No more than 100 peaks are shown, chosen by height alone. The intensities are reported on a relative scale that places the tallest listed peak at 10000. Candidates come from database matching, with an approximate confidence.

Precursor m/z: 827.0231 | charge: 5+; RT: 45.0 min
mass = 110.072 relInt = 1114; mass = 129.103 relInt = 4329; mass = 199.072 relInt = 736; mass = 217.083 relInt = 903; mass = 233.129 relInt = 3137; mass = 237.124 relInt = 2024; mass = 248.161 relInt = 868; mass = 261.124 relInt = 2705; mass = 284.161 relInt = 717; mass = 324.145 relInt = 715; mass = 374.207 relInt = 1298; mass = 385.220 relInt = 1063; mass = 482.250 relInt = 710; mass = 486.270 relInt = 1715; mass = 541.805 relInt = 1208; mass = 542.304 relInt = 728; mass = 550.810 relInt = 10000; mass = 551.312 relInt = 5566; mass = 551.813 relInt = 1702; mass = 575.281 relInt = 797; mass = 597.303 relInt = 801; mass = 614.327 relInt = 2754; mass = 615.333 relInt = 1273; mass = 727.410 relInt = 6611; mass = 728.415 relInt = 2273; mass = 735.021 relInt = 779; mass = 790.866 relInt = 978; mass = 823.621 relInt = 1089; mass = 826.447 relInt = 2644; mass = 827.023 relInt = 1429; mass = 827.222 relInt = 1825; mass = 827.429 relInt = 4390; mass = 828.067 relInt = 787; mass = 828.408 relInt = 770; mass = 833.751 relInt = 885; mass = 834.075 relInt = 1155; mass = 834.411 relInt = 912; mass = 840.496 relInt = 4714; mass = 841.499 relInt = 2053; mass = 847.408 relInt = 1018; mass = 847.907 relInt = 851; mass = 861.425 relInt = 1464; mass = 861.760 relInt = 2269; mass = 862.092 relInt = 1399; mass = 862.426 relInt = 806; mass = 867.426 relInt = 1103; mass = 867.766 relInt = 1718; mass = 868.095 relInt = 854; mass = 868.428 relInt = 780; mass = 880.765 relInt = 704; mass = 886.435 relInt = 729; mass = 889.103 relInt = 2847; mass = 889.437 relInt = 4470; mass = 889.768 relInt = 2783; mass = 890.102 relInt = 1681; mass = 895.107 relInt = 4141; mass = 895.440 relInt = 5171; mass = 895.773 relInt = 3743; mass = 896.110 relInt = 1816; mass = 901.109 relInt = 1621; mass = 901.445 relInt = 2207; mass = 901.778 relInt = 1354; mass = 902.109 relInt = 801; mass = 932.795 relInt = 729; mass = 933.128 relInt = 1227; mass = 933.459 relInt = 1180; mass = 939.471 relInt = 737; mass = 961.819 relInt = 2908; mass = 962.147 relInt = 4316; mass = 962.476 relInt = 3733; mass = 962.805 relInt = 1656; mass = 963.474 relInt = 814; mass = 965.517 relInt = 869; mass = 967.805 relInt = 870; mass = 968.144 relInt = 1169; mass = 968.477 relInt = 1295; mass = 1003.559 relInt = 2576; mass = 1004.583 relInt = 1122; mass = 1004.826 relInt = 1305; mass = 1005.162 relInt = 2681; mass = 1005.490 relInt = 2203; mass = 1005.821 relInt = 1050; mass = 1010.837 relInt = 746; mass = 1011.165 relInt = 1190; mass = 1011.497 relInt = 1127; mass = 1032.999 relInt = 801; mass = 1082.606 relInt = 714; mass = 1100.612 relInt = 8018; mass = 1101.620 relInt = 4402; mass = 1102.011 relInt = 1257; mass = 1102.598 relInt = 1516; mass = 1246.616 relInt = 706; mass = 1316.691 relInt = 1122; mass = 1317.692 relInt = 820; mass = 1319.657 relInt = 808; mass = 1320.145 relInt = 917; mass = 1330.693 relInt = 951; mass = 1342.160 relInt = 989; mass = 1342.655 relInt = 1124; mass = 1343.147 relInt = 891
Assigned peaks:
imm. H 110.07
y1-H2O 129.10
SE-H2O internal 199.07
SE internal 217.08
PY-CO internal 233.13
a2 237.12
y2 248.16
PY internal 261.12
HW internal 324.15
PYI internal 374.21
y3 385.22
b9++ 482.25
y4 486.27
y9-H2O++ 541.81
y9-H2O++ M+1 542.30
y9++ 550.81
y9++ M+1 551.31
y9++ M+2 551.81
b10++ 575.28
y5-NH3 597.30
y5 614.33
y5 M+1 615.33
y6 727.41
y6 M+1 728.42
b14++ 790.87
b23+++ 833.75
y7 840.50
y7 M+1 841.50
b15++ 847.41
b15++ M+1 847.91
b24+++ 867.43
b24+++ M+1 867.77
b24+++ M+2 868.10
b24+++ M+3 868.43
b25+++ 901.11
b25+++ M+1 901.45
b25+++ M+2 901.78
b25+++ M+3 902.11
b27+++ 967.81
b27+++ M+1 968.14
b27+++ M+2 968.48
y8 1003.56
b28+++ 1010.84
b28+++ M+1 1011.17
b28+++ M+2 1011.50
b19++ 1033.00
y9-H2O 1082.61
y9 1100.61
y9 M+1 1101.62
y34+++ 1246.62
y11 1316.69
y11 M+1 1317.69
b25-H2O++ 1342.16
b25-H2O++ M+1 1342.66
b25-H2O++ M+2 1343.15
Candidate: TYKPAHGAHWTENSLGNSLHPTVTTISEPYIIQTHTK via the M+1 peak 90%
Chemical formula: C185H281N51O57 | Calculated mass: 4129.0657 Da | Protein match: Leucine-rich repeat-containing protein 4 (LRRC4, Q9HBW1) | Protein positions: 609-645 | Organism: Homo sapiens | Stretches of unproven order: T1-K3, P4-H9, T11-S14, G16-L19, H20-V23, T36-K37

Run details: The sample was prepared from Homo sapiens. Precursor fragmentation: HCD.